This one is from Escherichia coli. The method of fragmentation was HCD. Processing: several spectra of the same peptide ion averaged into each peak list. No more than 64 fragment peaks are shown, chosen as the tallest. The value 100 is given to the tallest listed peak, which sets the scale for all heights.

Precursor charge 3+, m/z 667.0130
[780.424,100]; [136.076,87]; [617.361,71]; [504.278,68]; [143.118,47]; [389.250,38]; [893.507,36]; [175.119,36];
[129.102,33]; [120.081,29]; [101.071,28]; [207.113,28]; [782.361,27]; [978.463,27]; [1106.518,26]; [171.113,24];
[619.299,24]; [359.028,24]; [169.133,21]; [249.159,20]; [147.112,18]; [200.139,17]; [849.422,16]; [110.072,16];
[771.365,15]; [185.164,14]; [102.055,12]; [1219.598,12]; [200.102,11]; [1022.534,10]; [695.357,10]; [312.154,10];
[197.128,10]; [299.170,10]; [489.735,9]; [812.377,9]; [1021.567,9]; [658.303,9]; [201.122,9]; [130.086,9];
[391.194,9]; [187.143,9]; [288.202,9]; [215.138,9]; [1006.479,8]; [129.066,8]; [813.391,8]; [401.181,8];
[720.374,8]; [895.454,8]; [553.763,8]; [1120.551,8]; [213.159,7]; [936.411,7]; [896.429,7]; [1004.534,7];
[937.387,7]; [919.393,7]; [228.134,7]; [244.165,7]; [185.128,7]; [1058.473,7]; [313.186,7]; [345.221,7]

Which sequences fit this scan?
AVQLHGNEEQLYIDTLR [0.99]

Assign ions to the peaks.
  175.119 y1
  288.202 y2
  389.250 y3
  504.278 y4
  617.361 y5
  780.424 y6
  893.507 y7
  1021.567 y8
  171.113 b2
  299.170 b3
  720.374 b7
  849.422 b8
  978.463 b9
  489.735 b9++
  1106.518 b10
  553.763 b10++
  1219.598 b11
  1004.534 y8-NH3
  143.118 a2
  187.143 int TL-CO
  197.128 int TL-H2O
  200.139 int VQ-CO
  215.138 int TL
  228.134 int VQ
  101.071 immonium Q
  102.055 immonium E
  110.072 immonium H
  136.076 immonium Y

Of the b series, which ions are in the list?
b2, b3, b7, b8, b9, b10 and b11.